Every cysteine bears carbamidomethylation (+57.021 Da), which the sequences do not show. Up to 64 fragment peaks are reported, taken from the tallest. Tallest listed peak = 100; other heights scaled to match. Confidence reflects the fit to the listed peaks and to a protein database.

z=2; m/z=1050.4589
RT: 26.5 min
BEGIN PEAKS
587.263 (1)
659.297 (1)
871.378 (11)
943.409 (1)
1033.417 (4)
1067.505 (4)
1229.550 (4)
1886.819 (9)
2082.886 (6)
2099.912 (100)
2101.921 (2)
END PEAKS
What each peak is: 659.297 y5, 871.378 y7, 1067.505 y9, 943.409 y17++, 587.263 b6, 1033.417 b10, 1229.550 b12, 2099.912 p
Interpretation: VDPTSSSMNNPVPDYYGEK (probable, 90%)
Modifications: none
Elemental formula: C90H134N22O34S
Precursor mass error: -5.8 ppm
Share of listed intensity explained: 89%
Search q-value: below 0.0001
Species: Periconia digitata

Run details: The sample comes from Periconia digitata. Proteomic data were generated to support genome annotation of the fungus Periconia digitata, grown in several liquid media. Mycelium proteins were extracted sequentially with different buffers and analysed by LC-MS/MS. Sample conditions: strain: Y3 (CNCM I-4278); material: mycelium. The peptides come from proteins digested with trypsin. MS instrument: timsTOF Pro.